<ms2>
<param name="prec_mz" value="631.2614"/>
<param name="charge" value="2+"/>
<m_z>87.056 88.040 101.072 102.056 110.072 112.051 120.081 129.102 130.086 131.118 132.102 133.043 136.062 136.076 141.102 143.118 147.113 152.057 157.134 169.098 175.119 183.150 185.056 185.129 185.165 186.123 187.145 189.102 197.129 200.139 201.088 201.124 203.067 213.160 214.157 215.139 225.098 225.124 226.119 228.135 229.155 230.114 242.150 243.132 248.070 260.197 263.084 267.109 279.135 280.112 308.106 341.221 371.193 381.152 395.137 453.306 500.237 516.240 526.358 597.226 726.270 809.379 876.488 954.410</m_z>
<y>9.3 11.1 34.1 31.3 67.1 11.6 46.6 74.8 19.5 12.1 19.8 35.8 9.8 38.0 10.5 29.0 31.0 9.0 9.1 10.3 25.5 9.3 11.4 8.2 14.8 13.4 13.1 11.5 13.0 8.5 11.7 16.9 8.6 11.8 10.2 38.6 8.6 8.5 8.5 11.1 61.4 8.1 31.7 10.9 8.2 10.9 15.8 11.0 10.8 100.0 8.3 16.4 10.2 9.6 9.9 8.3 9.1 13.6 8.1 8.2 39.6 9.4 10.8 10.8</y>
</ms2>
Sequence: not identified

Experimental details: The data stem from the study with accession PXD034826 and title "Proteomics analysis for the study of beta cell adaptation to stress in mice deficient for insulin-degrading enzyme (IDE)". The sample derives from Mus musculus. Islets (~100 per mouse) lysed in RIPA, ethanol-precipitated, reduced/alkylated (TCEP/CAA), trypsin digested; nanoLC on 50 cm C18 column, 180 min gradient, Q Exactive Plus, top-10 data-dependent HCD, triplicate injections. The sample: strain: NOD; material: pancreatic islets. Digestion enzyme: trypsin. Where isotope peaks gave a fragment's charge, it was converted to its singly charged m/z.